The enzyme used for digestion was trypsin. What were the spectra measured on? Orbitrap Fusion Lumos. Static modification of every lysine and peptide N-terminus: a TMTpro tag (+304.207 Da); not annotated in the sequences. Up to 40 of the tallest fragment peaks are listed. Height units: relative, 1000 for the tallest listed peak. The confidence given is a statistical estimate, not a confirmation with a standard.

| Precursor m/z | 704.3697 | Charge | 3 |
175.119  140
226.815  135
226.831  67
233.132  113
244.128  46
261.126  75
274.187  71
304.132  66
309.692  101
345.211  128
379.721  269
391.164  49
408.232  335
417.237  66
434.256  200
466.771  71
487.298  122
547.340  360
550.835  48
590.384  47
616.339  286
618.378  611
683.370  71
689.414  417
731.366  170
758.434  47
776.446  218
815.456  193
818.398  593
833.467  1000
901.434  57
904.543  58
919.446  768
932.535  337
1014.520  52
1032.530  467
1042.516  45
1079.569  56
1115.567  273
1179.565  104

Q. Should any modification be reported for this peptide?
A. Yep: oxidation on M8.

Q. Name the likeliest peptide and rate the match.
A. ELAASGVM[Oxidation]LTSDENVVR
Est. probability: 99%

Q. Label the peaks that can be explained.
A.
175.119 y1
233.132 int M[Oxidation]L-CO
244.128 int SGV
261.126 int M[Oxidation]L
274.187 y2
304.132 int GVM[Oxidation]
391.164 int SGVM[Oxidation]
434.256 b1
487.298 y4
547.340 b2
590.384 a3
616.339 y5
618.378 b3
689.414 b4
731.366 y6
758.434 b5-H2O
776.446 b5
815.456 b6-H2O
818.398 y7
833.467 b6
901.434 y8-H2O
904.543 a7
919.446 y8
932.535 b7
1014.520 y9-H2O
1032.530 y9
1079.569 b8
1115.567 y10-CH4SO
1179.565 y10

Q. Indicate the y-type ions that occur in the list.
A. y1, y2, y4, y5, y6, y7, y8, y9 and y10.

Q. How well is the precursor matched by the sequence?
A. We calculate m/z 704.3706, so the error is -1.3 ppm.